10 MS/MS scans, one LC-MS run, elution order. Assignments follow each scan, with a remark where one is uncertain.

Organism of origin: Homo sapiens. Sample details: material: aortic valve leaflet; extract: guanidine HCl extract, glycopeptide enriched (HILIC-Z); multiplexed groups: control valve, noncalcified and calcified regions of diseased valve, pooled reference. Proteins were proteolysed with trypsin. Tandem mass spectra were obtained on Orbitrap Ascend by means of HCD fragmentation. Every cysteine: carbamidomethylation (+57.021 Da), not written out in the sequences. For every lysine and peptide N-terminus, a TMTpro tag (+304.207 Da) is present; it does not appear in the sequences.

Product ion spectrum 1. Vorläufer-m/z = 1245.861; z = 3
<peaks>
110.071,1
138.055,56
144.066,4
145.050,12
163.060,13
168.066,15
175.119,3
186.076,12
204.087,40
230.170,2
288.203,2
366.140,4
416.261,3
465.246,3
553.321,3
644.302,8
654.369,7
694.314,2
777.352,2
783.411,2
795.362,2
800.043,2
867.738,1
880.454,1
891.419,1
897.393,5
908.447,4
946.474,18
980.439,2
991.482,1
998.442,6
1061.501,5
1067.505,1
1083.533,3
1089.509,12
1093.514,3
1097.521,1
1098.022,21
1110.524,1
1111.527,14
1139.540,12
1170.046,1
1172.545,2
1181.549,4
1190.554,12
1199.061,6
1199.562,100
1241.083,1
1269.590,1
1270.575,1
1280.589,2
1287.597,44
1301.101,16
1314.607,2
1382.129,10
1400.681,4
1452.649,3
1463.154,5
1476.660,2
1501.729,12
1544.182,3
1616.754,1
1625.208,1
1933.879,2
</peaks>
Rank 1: CN(+1540.53)DTIPEDYETHQLR, 0.90
Annotation: immonium H (110.071), HexNAc fragment (138.055), HexNAc fragment (144.066), HexNAc-2H2O (168.066), y1 (175.119), HexNAc-H2O (186.076), HexNAc (204.087), y2 (288.203), HexHexNAc (366.140), y3 (416.261), b1 (465.246), y4 (553.321), y10 2+ (644.302), y5 (654.369), b3 (694.314), b4-H2O (777.352), y6 (783.411), b4 (795.362), Y1 3+ (800.043), Y2 3+ (867.738), a5 (880.454), b5-NH3 (891.419), b5 (908.447), y7 (946.474), y8 (1061.501), Y0 2+ (1098.022), y9 (1190.554), Y1 2+ (1199.562), y10-H2O (1269.590), y10-NH3 (1270.575), y10 (1287.597), Y2 2+ (1301.101), Y3 2+ (1382.129), y11 (1400.681), Y4 2+ (1463.154), y12 (1501.729), Y5 2+ (1544.182), y13 (1616.754)

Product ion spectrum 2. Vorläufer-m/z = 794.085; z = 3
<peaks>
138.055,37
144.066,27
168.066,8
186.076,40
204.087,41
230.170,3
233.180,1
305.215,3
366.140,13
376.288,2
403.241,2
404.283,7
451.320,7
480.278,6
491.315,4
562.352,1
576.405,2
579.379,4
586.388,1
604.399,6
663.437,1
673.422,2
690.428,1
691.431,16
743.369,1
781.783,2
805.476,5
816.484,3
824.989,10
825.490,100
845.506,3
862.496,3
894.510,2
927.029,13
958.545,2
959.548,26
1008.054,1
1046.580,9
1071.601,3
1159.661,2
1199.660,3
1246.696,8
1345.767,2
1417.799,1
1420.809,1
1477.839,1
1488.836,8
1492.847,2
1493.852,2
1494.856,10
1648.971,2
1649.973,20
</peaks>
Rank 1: VSLSPGPEQK, carrying O-linked sugar of composition HexNAc2Hex2 (+730.264 Da) at an undetermined site, 0.90
Annotation: HexNAc fragment (138.055), HexNAc fragment (144.066), HexNAc-2H2O (168.066), HexNAc-H2O (186.076), HexNAc (204.087), whole tag (305.215), HexHexNAc (366.140), a1 (376.288), y4 2+ (403.241), b1 (404.283), y1 (451.320), y6 2+ (480.278), b2 (491.315), y2-NH3 (562.352), a3 (576.405), y2 (579.379), b3-H2O (586.388), b3 (604.399), a4 (663.437), b4-H2O (673.422), b4 (691.431), y4 (805.476), Y0 2+ (825.490), b6 (845.506), y5 (862.496), Y1 2+ (927.029), y6 (959.548), y7 (1046.580), b8 (1071.601), y8 (1159.661), b9 (1199.660), y9 (1246.696), Y0 (1649.973)

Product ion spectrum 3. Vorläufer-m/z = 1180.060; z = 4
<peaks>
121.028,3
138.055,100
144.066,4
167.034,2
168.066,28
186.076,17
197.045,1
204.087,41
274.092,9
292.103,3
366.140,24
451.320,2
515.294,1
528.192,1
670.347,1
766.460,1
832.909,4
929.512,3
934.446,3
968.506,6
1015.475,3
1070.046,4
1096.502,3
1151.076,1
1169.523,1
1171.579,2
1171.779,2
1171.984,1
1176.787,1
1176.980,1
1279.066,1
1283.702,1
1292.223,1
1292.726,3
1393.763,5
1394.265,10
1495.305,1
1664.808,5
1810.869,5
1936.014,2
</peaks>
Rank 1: none found

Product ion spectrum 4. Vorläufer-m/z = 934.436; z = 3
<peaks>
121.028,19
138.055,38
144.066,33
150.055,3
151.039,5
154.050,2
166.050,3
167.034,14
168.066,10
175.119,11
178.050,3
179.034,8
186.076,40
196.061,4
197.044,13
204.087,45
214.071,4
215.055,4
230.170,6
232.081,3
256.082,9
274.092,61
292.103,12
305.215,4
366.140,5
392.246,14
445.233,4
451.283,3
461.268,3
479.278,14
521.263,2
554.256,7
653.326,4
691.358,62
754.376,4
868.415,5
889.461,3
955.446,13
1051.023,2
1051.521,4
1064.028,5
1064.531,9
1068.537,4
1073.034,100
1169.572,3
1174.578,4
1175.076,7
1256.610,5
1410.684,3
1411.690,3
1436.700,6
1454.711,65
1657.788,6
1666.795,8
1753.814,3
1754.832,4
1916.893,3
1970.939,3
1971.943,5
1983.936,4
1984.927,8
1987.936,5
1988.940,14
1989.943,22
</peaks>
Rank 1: SSPDPTSTLSNTVSYER and O-linked sugar of composition HexNAc1Hex1NeuAc1 (+656.228 Da), position not fixed by the fragments, 0.90
Annotation: HexNAc fragment (138.055), HexNAc fragment (144.066), HexNAc-2H2O (168.066), y1 (175.119), HexNAc-H2O (186.076), HexNAc (204.087), NeuAc-H2O (274.092), NeuAc (292.103), whole tag (305.215), HexHexNAc (366.140), b1 (392.246), a2 (451.283), b2-H2O (461.268), b2 (479.278), y4 (554.256), y5 (653.326), b4 (691.358), y6 (754.376), y7 (868.415), b6 (889.461), y8 (955.446), y9 (1068.537), Y0 2+ (1073.034), y10 (1169.572), Y1 2+ (1174.578), Y1 2+ M+1 (1175.076), y11 (1256.610), y13-H2O (1436.700), y13 (1454.711), y15 (1666.795), y16 (1753.814), y16 M+1 (1754.832), b16 (1970.939), b16 M+1 (1971.943)

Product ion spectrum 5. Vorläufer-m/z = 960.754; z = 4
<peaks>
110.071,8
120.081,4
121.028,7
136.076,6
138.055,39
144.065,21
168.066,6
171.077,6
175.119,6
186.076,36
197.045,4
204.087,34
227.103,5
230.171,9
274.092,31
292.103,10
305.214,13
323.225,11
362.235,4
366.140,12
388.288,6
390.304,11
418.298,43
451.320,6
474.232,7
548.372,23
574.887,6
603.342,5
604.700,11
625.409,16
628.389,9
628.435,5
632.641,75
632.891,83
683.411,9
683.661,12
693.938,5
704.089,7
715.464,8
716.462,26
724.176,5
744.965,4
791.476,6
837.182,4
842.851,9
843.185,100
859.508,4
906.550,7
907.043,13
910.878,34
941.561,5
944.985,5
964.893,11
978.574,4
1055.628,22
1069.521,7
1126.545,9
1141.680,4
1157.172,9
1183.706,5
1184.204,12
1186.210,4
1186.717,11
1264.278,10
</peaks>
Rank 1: IPLSPEVTHTKPAPK with O-linked sugar of composition HexNAc2Hex2NeuAc2 (+1312.455 Da); the site is not settled, 0.90
Annotation: immonium H (110.071), HexNAc fragment (138.055), HexNAc fragment (144.065), HexNAc-2H2O (168.066), HexNAc-H2O (186.076), HexNAc (204.087), int. PE (227.103), NeuAc-H2O (274.092), NeuAc (292.103), whole tag (305.214), HexHexNAc (366.140), a1 (390.304), b1 (418.298), y1 (451.320), y2 (548.372), y5 2+ (574.887), b11 3+ (604.700), y6 2+ (625.409), b3 (628.435), Y0 4+ (632.641), Y0 4+ M+1 (632.891), Y1 4+ (683.411), Y1 4+ M+1 (683.661), y7 2+ (693.938), y14 3+ (704.089), b4 (715.464), y4 (716.462), Y0 3+ (843.185), b11 2+ (906.550), y11 2+ (907.043), Y1 3+ (910.878), b6 (941.561), y14 2+ (1055.628), b8 (1141.680), Y0 2+ (1264.278)

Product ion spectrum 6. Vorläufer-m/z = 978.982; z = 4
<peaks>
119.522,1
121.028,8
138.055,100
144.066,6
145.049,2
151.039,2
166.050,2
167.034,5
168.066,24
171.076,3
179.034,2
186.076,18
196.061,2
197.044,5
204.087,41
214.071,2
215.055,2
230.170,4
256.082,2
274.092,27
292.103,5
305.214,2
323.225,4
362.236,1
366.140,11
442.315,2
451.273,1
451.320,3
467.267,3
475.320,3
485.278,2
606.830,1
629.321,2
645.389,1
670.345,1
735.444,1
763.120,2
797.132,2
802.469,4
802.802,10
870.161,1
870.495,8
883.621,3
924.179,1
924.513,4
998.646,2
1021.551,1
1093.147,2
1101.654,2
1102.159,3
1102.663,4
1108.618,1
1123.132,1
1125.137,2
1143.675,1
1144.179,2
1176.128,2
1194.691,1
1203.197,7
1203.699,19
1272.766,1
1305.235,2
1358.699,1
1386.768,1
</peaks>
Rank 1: N(+1710.60)VTAQICIDKK, 0.90
Annotation: HexNAc fragment (138.055), HexNAc fragment (144.066), HexNAc-2H2O (168.066), HexNAc-H2O (186.076), HexNAc (204.087), NeuAc-H2O (274.092), NeuAc (292.103), whole tag (305.214), HexHexNAc (366.140), y2 2+ (442.315), y1 (451.320), Y1 3+ (802.469), Y1 3+ M+1 (802.802), Y2 3+ (870.161), y2 (883.621), Y3 3+ (924.179), y3 (998.646), Y0 2+ (1101.654), Y0 2+ M+1 (1102.159), Y0 2+ M+2 (1102.663), Y1 2+ (1203.197), Y1 2+ M+1 (1203.699)

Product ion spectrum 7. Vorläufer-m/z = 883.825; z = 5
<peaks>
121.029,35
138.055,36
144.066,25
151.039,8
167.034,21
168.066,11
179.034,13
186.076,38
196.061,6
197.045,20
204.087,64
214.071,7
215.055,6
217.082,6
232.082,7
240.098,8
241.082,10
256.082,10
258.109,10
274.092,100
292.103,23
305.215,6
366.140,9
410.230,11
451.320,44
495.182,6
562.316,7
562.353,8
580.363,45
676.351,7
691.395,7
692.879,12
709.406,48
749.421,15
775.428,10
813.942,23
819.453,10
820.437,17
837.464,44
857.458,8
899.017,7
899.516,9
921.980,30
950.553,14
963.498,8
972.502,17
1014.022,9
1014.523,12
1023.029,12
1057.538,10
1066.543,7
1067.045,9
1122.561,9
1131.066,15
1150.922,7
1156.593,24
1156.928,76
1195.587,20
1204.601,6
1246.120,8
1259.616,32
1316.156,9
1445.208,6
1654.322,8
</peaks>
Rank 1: QEVNPVRQEIESETTSEEQIQEEK and O-linked sugar of composition HexNAc1Hex1NeuAc2 (+947.323 Da), position not fixed by the fragments, 0.90
Annotation: HexNAc fragment (138.055), HexNAc fragment (144.066), HexNAc-2H2O (168.066), HexNAc-H2O (186.076), HexNAc (204.087), int. ES (217.082), int. QE-H2O (240.098), int. QE (258.109), NeuAc-H2O (274.092), NeuAc (292.103), whole tag (305.215), HexHexNAc (366.140), y4-H2O 2+ (410.230), y1 (451.320), b2 (562.316), y2-H2O (562.353), y2 (580.363), y3-H2O (691.395), b9 2+ (692.879), y3 (709.406), b10 2+ (749.421), b4 (775.428), b11 2+ (813.942), y4-H2O (819.453), y4-NH3 (820.437), y4 (837.464), b12 2+ (857.458), b13 2+ (921.980), y5 (950.553), b14-H2O 2+ (963.498), b14 2+ (972.502), b15-H2O 2+ (1014.022), b15-NH3 2+ (1014.523), b15 2+ (1023.029), b16-H2O 2+ (1057.538), b16 2+ (1066.543), b16 2+ M+1 (1067.045), b17-NH3 2+ (1122.561), b17 2+ (1131.066), Y0 3+ (1156.593), Y0 3+ M+1 (1156.928), b18 2+ (1195.587), b19 2+ (1259.616), b20 2+ (1316.156), y22-NH3 2+ (1445.208)

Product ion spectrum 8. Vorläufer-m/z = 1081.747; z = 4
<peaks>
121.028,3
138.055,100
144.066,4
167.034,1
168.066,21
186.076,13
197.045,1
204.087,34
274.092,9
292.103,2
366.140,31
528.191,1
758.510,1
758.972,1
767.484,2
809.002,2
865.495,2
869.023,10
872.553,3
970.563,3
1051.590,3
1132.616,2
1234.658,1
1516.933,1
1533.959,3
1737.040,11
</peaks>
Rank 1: LLNINPNK plus an N-glycan near 2790 Da; its composition is open, 0.90
Annotation: HexNAc fragment (138.055), HexNAc fragment (144.066), HexNAc-2H2O (168.066), HexNAc-H2O (186.076), HexNAc (204.087), NeuAc-H2O (274.092), NeuAc (292.103), HexHexNAc (366.140), Hex2HexNAc (528.191), b4 (758.510), Y0 2+ (767.484), Y1 2+ (869.023), b5 (872.553), Y2 2+ (970.563), Y3 2+ (1051.590), Y4 2+ (1132.616), Y0 (1533.959), Y1 (1737.040)

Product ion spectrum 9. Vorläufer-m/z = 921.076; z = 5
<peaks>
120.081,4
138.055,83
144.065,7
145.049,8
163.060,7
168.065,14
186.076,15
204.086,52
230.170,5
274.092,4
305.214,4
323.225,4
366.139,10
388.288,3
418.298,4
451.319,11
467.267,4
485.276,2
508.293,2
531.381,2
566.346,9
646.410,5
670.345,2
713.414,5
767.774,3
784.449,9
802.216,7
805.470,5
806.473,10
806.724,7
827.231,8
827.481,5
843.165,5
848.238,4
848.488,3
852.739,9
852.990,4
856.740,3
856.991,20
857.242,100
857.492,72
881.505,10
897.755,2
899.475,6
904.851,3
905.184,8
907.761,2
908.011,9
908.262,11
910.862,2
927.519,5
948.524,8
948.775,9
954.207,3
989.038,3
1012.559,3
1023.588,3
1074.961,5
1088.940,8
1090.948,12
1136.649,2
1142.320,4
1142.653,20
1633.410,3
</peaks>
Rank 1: LIDNN(+1378.48)KTEKEILDAFDK, 0.90
Annotation: immonium F (120.081), HexNAc fragment (138.055), HexNAc fragment (144.065), HexNAc-2H2O (168.065), HexNAc-H2O (186.076), HexNAc (204.086), whole tag (305.214), HexHexNAc (366.139), b1 (418.298), y1 (451.319), b2 (531.381), y2 (566.346), b3 (646.410), y3 (713.414), y4 (784.449), Y0 4+ (806.473), Y0 4+ M+1 (806.724), Y1 4+ (857.242), Y1 4+ M+1 (857.492), y5 (899.475), Y2 4+ (908.011), Y2 4+ M+1 (908.262), Y3 4+ (948.524), Y3 4+ M+1 (948.775), Y4 4+ (989.038), y6 (1012.559), Y0 3+ (1074.961), Y1 3+ (1142.653)

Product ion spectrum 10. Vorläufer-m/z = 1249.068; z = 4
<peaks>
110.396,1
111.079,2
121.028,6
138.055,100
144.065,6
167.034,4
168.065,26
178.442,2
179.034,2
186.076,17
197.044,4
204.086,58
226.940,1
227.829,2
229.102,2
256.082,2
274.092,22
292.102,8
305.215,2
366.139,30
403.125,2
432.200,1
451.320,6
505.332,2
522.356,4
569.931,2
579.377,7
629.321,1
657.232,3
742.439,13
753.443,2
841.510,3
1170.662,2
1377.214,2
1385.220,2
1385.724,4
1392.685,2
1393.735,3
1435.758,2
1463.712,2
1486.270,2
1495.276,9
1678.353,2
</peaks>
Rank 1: SLTFN(+2204.77)ETYQDISELVYGAK via the M+2 peak, 0.90
Annotation: HexNAc fragment (138.055), HexNAc fragment (144.065), HexNAc-2H2O (168.065), HexNAc-H2O (186.076), HexNAc (204.086), NeuAc-H2O (274.092), NeuAc (292.102), whole tag (305.215), HexHexNAc (366.139), y1 (451.320), b2 (505.332), y2 (522.356), y3 (579.377), HexHexNAcNeuAc (657.232), y4 (742.439), b4 (753.443), y5 (841.510), y8 (1170.662), Y0 2+ (1393.735), Y1 2+ (1495.276)